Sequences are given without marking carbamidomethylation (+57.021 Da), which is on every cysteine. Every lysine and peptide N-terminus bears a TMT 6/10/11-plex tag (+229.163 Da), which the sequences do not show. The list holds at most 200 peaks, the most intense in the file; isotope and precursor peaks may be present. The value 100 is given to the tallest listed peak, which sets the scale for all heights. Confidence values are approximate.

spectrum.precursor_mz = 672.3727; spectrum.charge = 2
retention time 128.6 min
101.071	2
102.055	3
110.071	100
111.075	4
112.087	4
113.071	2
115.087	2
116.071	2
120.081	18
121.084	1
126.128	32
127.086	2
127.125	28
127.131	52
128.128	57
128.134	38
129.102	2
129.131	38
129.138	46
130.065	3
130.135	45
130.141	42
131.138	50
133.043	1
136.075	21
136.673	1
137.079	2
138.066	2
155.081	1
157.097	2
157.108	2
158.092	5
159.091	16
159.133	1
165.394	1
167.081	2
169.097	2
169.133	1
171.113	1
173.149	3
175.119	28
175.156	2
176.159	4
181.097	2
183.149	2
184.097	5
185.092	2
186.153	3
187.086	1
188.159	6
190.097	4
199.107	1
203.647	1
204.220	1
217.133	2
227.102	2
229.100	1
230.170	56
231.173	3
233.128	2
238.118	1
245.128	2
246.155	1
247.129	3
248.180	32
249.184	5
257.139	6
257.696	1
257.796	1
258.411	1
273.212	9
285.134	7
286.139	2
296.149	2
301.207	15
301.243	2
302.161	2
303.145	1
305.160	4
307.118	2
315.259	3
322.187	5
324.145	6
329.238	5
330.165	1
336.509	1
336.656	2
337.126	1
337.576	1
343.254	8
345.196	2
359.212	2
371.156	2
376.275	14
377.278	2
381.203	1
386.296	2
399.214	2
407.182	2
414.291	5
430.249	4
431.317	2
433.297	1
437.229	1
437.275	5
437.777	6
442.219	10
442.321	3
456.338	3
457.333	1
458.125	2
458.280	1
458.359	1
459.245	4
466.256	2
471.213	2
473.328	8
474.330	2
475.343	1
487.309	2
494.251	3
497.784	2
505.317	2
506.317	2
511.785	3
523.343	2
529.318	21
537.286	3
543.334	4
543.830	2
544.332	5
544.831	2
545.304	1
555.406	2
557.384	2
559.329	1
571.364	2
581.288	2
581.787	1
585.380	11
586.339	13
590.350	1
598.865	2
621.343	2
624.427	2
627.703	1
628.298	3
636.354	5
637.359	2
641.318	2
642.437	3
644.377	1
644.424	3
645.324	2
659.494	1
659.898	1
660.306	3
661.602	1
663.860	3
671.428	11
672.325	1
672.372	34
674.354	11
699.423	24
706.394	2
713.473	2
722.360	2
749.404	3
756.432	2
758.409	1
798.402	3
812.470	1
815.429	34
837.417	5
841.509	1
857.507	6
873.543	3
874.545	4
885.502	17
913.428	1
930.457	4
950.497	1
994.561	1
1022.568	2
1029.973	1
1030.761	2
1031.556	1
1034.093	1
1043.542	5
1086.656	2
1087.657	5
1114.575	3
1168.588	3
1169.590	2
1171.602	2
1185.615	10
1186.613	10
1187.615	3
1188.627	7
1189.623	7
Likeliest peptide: ALDGLWHFR
Estimated probability: 0.99
Modifications: only the fixed ones; Theoretical neutral mass: 1342.7349 Da; Precursor mass error: -3.0 ppm; Cleavages seen: 8 of 8; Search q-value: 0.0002; Stretches of unproven order: none
Identified fragments: 110.071 [immonium H]; 111.075 [immonium H iso1]; 112.087 [immonium R-NH3]; 120.081 [immonium F]; 121.084 [immonium F iso1]; 126.128 [reporter]; 127.125 [reporter]; 127.131 [reporter]; 128.128 [reporter]; 128.134 [reporter]; 129.131 [reporter]; 129.138 [reporter]; 130.135 [reporter]; 130.141 [reporter]; 131.138 [reporter]; 157.108 [y1-H2O]; 158.092 [y1-NH3]; 159.091 [immonium W]; 171.113 [GL internal]; 175.119 [y1]; 230.170 [tag ion]; 231.173 [tag ion iso1]; 257.139 [HF-CO internal]; 273.212 [a1]; 285.134 [HF internal]; 286.139 [LDG internal]; 296.149 [WH-CO internal]; 301.207 [b1]; 305.160 [y2-NH3]; 322.187 [y2]; 324.145 [WH internal]; 386.296 [a2]; 414.291 [b2]; 437.229 [LWH internal]; 442.219 [y3-NH3]; 459.245 [y3]; 471.213 [WHF internal]; 494.251 [GLWH internal]; 511.785 [b7(2+)]; 529.318 [b3]; 586.339 [b4]; 628.298 [y4-NH3]; 645.324 [y4]; 663.860 [precursor-NH3(2+)]; 671.428 [a5]; 672.372 [precursor(2+)]; 699.423 [b5]; 758.409 [y5]; 798.402 [y6-NH3]; 815.429 [y6]; 857.507 [a6]; 885.502 [b6]; 913.428 [y7-NH3]; 930.457 [y7]; 994.561 [a7]; 1022.568 [b7]; 1043.542 [y8]

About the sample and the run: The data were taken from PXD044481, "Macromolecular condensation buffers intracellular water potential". The sample material stems from Mus musculus. Primary mouse lung fibroblasts were adapted for two weeks to different temperatures and medium osmolarities to study proteome and phosphoproteome adaptation to changes in water potential. Ten samples (five conditions in duplicate) were TMT-labelled, pooled and fractionated. Conditions of this sample: material: primary lung fibroblasts; tmt channels: control, hypoosmotic, hyperosmotic, low temperature, high temperature (duplicates) mixed in one run. The protease here was trypsin. Instrument: Q Exactive (fragmentation by HCD).